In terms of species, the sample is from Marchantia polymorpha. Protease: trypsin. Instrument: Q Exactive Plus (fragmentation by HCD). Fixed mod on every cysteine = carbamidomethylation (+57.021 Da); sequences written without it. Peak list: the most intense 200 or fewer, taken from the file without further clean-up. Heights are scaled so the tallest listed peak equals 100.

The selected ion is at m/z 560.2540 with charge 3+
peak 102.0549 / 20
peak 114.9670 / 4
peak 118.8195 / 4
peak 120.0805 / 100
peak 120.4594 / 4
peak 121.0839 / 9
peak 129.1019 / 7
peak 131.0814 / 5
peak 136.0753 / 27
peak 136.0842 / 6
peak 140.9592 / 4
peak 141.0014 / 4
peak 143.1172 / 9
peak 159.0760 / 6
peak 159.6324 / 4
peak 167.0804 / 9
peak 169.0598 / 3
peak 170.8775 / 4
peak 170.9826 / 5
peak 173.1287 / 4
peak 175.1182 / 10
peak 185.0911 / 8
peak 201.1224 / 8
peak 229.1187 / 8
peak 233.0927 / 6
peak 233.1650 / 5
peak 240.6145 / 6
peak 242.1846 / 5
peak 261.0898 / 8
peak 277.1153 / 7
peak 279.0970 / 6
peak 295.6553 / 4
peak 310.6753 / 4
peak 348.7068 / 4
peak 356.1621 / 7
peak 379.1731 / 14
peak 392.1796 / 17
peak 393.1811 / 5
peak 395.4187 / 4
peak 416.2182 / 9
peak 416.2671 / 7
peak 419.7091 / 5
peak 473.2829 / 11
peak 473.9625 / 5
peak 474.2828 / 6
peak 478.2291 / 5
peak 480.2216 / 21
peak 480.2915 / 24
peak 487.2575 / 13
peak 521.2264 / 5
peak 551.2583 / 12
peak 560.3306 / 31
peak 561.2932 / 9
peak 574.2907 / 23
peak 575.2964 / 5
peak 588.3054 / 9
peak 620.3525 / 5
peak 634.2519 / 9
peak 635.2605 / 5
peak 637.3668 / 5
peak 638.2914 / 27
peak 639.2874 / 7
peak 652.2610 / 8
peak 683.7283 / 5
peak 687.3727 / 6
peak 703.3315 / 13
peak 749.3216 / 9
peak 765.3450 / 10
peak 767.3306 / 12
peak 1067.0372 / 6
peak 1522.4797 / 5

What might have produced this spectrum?
EMIYDLFESATGM(+15.99)R, probability 99%

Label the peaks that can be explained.
102.0549 [a1+] | 120.0805 [F immonium] | 121.0839 [F immonium M+1] | 131.0814 [int. SA-CO] | 136.0753 [Y immonium] | 159.0760 [int. SA] | 175.1182 [y1+] | 201.1224 [int. DL-CO] | 229.1187 [int. DL] | 233.0927 [a2+] | 240.6145 [y4++] | 261.0898 [b2+] | 277.1153 [int. FE] | 279.0970 [int. YD] | 356.1621 [b3-H2O+] | 379.1731 [y3+] | 392.1796 [int. IYD] | 393.1811 [int. IYD M+1] | 480.2216 [y4+] | 487.2575 [y5-CH4SO+] | 551.2583 [y5+] | 574.2907 [y6-CH4SO+] | 575.2964 [y6-CH4SO+ M+1] | 634.2519 [b5-H2O+] | 635.2605 [b5-H2O+ M+1] | 638.2914 [y6+] | 652.2610 [b5+] | 703.3315 [y7-CH4SO+] | 749.3216 [y7-H2O+] | 765.3450 [b6+] | 767.3306 [y7+]

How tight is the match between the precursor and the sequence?
Expected m/z 560.2532; deviation +1.4 ppm.

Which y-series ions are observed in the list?
y1, y3, y4, y5, y6 and y7.

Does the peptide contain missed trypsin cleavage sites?
The peptide contains none.